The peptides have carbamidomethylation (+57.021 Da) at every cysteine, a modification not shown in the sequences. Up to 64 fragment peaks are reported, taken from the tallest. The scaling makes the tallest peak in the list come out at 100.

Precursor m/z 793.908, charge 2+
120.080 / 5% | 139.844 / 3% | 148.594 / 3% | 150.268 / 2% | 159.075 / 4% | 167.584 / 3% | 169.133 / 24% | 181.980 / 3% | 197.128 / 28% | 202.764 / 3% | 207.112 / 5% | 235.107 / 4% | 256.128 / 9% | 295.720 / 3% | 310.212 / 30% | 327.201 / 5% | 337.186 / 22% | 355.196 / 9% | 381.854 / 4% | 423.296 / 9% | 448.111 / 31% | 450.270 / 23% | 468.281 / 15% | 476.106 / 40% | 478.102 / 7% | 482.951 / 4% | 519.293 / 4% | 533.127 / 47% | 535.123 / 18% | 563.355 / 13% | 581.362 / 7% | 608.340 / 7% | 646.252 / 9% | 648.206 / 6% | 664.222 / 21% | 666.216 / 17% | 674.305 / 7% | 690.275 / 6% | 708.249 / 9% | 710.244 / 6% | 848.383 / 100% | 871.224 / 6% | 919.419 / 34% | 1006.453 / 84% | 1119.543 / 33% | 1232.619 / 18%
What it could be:
  SAPVLLSAPSSGSNSGR (fairly confident)
Mods: none
Molecular formula: C65H111N21O25
Backbone bonds with an ion: 7 of 16
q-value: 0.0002
Taxon: Saccharomyces cerevisiae
Neutral mass: 1585.801 Da
Identified fragments:
| m/z | ion |
|---|---|
| 159.075 | b2 |
| 169.133 | internal PV-28 |
| 197.128 | internal PV |
| 256.128 | b3 |
| 310.212 | internal PVL |
| 327.201 | a4 |
| 337.186 | b4-18 |
| 355.196 | b4 |
| 423.296 | internal PVLL |
| 450.270 | b5-18 |
| 468.281 | b5 |
| 563.355 | b6-18 |
| 581.362 | b6 |
| 848.383 | y9 |
| 919.419 | y10 |
| 1006.453 | y11 |
| 1119.543 | y12 |
| 1232.619 | y13 |

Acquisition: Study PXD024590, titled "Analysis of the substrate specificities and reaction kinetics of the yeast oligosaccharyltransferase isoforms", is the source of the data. The biological material was derived from Saccharomyces cerevisiae. Experimental condition: strain: BY4742 derivative; material: purified oligosaccharyltransferase complex; genotype: OST3 complex only (ost6 deletion, OST3 overexpression, OST4-1D4 tag); extract: tryptic peptides, EndoH deglycosylated. Protease used: trypsin. Setup: Q Exactive, HCD.